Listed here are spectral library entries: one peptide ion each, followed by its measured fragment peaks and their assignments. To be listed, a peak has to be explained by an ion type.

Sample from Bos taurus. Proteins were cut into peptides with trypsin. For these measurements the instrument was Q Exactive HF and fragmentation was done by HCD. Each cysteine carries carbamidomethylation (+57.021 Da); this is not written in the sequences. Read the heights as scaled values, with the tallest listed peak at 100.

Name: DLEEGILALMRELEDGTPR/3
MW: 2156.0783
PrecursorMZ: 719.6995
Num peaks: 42
175.119 2 y1
201.123 100 a2
215.139 1 internal LE-CO
229.118 34 b2
231.098 2 internal EE-CO
241.082 6 internal EE-H2O
243.133 3 internal LE
255.145 6 y2-NH3
259.092 8 internal EE
272.171 4 y2
298.103 2 internal EEG-H2O
316.113 5 internal EEG
340.151 2 b3-H2O
358.161 12 b3
372.177 1 internal LEE
412.232 3 y4-H2O
415.183 1 internal LEDG
429.199 2 internal LEEG
430.241 34 y4
487.204 2 b4
526.215 2 b5-H2O
536.775 2 y9^2
544.224 5 b5
545.270 7 y5
602.295 3 y10^2
629.317 1 a6
639.298 1 b6-H2O
657.307 3 b6
658.835 5 y11^2
674.308 5 y6
694.352 13 y12^2
741.885 1 y13-H2O^2
750.894 23 y13^2
787.402 2 y7
807.436 6 y14^2
835.948 27 y15^2
891.461 2 y16-H2O^2
900.469 22 y16^2
955.991 4 y17-H2O^2
964.991 21 y17^2
1241.661 4 b11
1370.691 5 b12
Assignment confidence: 0.99